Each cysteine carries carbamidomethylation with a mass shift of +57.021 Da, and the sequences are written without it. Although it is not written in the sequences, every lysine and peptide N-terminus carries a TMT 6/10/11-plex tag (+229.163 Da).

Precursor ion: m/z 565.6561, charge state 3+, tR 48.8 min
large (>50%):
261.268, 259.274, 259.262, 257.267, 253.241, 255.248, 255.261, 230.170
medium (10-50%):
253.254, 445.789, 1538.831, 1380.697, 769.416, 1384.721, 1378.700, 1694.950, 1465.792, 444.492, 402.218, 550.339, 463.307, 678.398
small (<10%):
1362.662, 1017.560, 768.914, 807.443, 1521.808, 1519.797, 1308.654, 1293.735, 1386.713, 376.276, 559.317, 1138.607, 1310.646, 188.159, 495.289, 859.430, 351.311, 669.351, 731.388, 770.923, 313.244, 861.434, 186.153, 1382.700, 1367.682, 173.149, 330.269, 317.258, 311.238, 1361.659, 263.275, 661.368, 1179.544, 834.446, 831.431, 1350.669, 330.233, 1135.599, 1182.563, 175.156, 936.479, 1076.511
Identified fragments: y1 at 376.276 | y2 at 463.307 | y3 at 550.339 | y4 at 678.398 | y5 at 807.443 | y6 at 936.479 | y7 at 1293.735 | b2 at 402.218 | b5 at 1017.560 | y4-17 at 661.368 | parent at 1694.950 | cleaved tag at 230.170
Match: GDKEEQSSK (0.90)
Modifications: only the fixed ones
Error: +0.6 ppm
Intensity explained: 12%
Backbone bonds with an ion: 7 of 8
Measured neutral mass: 1693.946 Da

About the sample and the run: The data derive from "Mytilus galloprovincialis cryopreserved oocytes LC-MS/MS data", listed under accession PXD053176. The analysed material came from Mytilus galloprovincialis. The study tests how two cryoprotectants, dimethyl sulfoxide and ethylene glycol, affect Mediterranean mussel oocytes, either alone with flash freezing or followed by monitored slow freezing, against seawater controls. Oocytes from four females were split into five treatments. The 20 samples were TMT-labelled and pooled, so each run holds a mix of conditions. Conditions of this sample: material: oocytes; multiplexed conditions: seawater control, DMSO 1.5 M, ethylene glycol 1.5 M, each cryoprotectant with flash freezing or monitored slow freezing; fraction: 3. The protein sample was treated with trypsin for digestion. The instrument used was LTQ Orbitrap Elite.